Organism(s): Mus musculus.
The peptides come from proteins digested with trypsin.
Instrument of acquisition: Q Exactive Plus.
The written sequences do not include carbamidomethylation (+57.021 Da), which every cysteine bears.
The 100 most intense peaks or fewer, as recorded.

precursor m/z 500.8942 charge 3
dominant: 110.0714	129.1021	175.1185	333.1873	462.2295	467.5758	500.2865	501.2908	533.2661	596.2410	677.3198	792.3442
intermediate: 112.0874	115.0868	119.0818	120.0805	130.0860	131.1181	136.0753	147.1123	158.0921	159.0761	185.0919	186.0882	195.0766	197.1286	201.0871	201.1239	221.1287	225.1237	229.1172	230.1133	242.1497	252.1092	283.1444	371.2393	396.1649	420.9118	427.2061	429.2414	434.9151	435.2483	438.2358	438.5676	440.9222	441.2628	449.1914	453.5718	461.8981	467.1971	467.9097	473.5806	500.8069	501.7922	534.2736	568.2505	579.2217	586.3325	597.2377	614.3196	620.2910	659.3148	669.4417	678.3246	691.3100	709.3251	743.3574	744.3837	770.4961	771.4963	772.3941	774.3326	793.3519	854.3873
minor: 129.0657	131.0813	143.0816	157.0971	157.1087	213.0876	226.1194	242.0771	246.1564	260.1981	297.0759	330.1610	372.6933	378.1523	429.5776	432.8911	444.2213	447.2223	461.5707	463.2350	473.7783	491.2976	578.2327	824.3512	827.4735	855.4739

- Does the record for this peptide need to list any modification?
  None.

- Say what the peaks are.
  175.1185,y(1) +R
246.1564,y(2) +A
333.1873,y(3) +S
462.2295,y(4) +E
533.2661,y(5) +A
677.3198,y(7) +GS
792.3442,y(8) +D
252.1092,b(2) +HN
396.1649,b(4) +GS
467.1971,b(5) +A
596.2410,b(6) +E
709.3251,b(7) +L
824.3512,b(8) +D
157.1087,y(1)-H2O
158.0921,y(1)-NH3
444.2213,y(4)-H2O
659.3148,y(7)-H2O
330.1610,y(7)-H2O^2+
774.3326,y(8)-H2O
378.1523,b(4)-H2O
449.1914,b(5)-H2O
578.2327,b(6)-H2O
691.3100,b(7)-H2O
131.0813,internal SA-CO
159.0761,internal SA
201.0871,internal AE
201.1239,internal LD-CO
229.1172,internal LD
110.0714,imm. H
112.0874,imm. R-NH3
463.2350,y(4) iso1
534.2736,y(5) iso1
678.3246,y(7) iso1
793.3519,y(8) iso1

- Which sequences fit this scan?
  1. HNGSAELDGSAESAR 99%

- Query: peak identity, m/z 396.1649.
  The peak at m/z 396.1649 is b(4): the first 4 residues (HNGS), charge 1+.

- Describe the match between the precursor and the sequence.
  The calculated m/z is 500.8940, so the error is +0.5 ppm.